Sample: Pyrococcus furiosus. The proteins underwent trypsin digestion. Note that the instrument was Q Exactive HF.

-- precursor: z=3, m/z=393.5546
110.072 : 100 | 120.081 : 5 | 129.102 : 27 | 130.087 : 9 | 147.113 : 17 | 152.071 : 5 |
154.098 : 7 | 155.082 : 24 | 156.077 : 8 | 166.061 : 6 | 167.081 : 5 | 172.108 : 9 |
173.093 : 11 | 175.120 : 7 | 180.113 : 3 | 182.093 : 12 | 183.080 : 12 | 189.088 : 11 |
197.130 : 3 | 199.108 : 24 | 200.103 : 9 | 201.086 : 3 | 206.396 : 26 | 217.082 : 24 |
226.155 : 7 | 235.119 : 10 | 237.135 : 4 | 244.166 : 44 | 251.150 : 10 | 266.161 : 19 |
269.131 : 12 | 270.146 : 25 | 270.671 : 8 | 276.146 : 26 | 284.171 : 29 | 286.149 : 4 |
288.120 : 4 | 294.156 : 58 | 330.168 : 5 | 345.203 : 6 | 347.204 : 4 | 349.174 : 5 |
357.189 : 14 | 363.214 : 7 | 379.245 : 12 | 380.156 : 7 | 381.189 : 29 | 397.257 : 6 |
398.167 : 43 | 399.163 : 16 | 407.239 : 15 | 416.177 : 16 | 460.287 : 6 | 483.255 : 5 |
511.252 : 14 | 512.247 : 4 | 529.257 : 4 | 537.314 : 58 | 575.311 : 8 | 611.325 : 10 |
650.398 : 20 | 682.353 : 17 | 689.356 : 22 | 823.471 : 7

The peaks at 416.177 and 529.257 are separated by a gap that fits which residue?
The gap amounts to 113.080; the matching residue is leucine or isoleucine (L/I) at residue mass 113.084.

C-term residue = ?
K (lysine).

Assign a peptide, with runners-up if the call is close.
QASEILGVHPK, 99%

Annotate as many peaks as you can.
- immonium H, 110.072
- y5, 537.314
- internal GVH, 294.156
- y2, 244.166
- b4-H2O, 398.167
- y1-H2O, 129.102
- y6, 650.398
- y1, 147.113
- b4, 416.177
- internal LGVH, 407.239
- b5-H2O, 511.252
- b2-H2O, 182.093
- y1-NH3, 130.087
- a2, 172.108
- b2, 200.103
- y2-H2O, 226.155
- y3-H2O, 363.214
- internal SEI, 330.168
- internal ASE, 288.120
- b5, 529.257